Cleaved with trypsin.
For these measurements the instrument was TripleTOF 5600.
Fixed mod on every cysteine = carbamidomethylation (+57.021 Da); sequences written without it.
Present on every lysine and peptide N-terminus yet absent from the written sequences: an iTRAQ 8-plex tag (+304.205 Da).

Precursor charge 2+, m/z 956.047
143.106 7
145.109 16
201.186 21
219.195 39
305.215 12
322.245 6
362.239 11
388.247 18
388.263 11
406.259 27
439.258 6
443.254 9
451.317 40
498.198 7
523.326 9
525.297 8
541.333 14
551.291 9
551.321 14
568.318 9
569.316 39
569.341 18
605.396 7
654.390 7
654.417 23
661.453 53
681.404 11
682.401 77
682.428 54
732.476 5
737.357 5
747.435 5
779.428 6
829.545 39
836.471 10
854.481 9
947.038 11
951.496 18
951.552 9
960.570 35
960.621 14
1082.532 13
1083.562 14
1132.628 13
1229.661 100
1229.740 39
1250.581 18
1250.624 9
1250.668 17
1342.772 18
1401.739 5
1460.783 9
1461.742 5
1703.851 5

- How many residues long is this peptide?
  Length: 12 residues.

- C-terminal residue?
  The residue is lysine (K).

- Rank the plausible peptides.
  TYLPGDMPAPLK
How sure: 0.99
Not ruled out: none

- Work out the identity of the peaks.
  1229.661  y9
682.401  b3
661.453  y3
451.317  y1
569.316  b2
829.545  y5
960.570  y6
406.259  b1
654.417  a3
951.496  b6
1342.772  y10
541.333  a2
551.321  b2-H2O
1132.628  y8
1082.532  b7
947.038  prec-H2O^2
836.471  b5
1250.624  b9
1460.783  b11
498.198  int(PGDMP)
732.476  y4

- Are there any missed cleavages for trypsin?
  Missed cleavages: none.